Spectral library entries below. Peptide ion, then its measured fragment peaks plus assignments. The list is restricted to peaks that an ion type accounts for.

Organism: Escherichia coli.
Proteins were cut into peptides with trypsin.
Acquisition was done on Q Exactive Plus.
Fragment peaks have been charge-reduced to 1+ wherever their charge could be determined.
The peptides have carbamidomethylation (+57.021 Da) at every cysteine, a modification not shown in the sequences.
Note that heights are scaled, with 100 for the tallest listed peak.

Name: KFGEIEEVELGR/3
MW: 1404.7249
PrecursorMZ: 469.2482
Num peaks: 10
102.06 100 Imm-E
120.08 65 Imm-F
175.12 16 y_1
232.14 34 y_2
345.23 51 y_3
462.24 25 b_4
474.27 94 y_4
575.32 19 b_5
702.37 15 y_6
833.40 23 b_7
Est. probability: 0.99

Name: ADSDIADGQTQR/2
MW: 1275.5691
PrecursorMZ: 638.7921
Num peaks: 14
175.12 6 y_1
185.13 3 internal-IA
187.07 18 b_2
274.10 2 b_3
371.12 13 b_4-H2O
389.13 37 b_4
474.22 15 a_5
484.20 3 b_5-H2O
502.22 4 b_5
589.30 31 y_5
704.33 39 y_6
775.37 100 y_7
888.45 13 y_8
1003.47 3 y_9
Est. probability: 0.99

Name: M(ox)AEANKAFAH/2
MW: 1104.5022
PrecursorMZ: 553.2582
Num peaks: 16
110.07 30 Imm-H
155.08 3 b_2-CH4SO
156.08 75 y_1
191.09 23 a_2
219.08 19 b_2
227.11 11 y_2
348.12 7 b_3
419.16 4 b_4
479.74 3 y_9(2+)
544.75 5 precursor-NH3(2+)
758.39 14 y_7
869.43 4 y_8-H2O
887.43 20 y_8
950.44 6 b_9
958.47 6 y_9
1105.51 100 precursor
Est. probability: 0.99

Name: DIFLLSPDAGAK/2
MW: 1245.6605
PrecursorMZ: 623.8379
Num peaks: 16
120.08 63 Imm-F
129.10 3 y_1-H2O
201.12 79 a_2
229.12 51 b_2
233.16 35 internal-IF-CO
261.16 22 internal-IF
275.17 5 y_3
346.21 16 y_4
374.24 3 internal-IFL
376.19 74 b_3
489.27 16 b_4
558.29 55 y_6
645.32 90 y_7
758.40 100 y_8
871.49 34 y_9
1018.56 30 y_10
Est. probability: 0.99